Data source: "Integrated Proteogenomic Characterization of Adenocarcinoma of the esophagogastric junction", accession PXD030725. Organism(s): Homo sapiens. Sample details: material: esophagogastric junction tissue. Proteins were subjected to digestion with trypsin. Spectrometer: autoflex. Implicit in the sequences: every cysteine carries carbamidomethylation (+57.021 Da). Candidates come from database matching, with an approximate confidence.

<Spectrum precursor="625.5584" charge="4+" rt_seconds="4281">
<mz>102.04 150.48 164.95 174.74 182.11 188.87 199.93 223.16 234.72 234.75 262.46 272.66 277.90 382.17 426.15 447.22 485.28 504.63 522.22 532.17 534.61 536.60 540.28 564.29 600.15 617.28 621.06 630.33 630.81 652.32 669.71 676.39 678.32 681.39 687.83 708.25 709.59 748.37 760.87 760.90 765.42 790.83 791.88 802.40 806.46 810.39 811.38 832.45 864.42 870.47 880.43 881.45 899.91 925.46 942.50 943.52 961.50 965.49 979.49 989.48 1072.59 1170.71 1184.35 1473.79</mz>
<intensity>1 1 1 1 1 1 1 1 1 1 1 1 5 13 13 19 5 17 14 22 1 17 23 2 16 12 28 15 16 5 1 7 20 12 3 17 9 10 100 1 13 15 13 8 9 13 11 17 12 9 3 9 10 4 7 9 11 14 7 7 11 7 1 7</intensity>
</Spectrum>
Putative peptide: QCHLLLDVFNSTEHELTVSTR - good, 90%
Modified residues: only the fixed ones
Chemical formula: C107H171N31O36S
Monoisotopic mass: 2498.2224 Da
Error: -7.1 ppm
Intensity explained: 38%
From protein: Trafficking protein particle complex subunit 9 (TRAPPC9, Q96Q05)
Residues: 903-923
Observed mass: 2498.204 Da
Residues whose order the peaks leave open: Q1-H3, F9-E13, H14-E15, L16-R21
Peak assignments: [(426.15, "b3"), (522.22, "b4-NH3"), (621.06, "prec-H2O++++"), (652.32, "b5"), (676.39, "y6"), (678.32, "y12-H2O++"), (748.37, "b6-NH3"), (760.87, "y13++"), (765.42, "b6"), (810.39, "y14++"), (880.43, "b7"), (925.46, "y8-NH3"), (942.50, "y8"), (961.50, "b8-H2O"), (979.49, "b8")]